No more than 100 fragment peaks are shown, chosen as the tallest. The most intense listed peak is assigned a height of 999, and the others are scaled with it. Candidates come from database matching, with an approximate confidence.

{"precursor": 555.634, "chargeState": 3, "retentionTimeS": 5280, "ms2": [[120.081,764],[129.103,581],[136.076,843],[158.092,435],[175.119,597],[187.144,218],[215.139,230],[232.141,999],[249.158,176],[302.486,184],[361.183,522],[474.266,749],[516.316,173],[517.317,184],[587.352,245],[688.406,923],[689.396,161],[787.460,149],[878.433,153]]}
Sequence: KFSDLASEVTLLEGR
Assignment confidence: 99%
Molecular formula: C73H121N19O25
Intensity explained: 72%
Observed mass: 1663.880 Da
Explained peaks: immonium F at 120.081, y1-NH3 at 158.092, y1 at 175.119, TL-CO internal at 187.144, TL internal at 215.139, y2 at 232.141, y3 at 361.183, y4 at 474.266, y5 at 587.352, y6 at 688.406, y7 at 787.460, b8 at 878.433

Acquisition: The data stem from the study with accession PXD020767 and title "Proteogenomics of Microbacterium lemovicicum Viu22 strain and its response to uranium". The biological material was derived from Microbacterium sp. LEw-1055. Experimental condition: strain: Viu22. enzyme=trypsin. The instrument in this experiment was Q Exactive HF.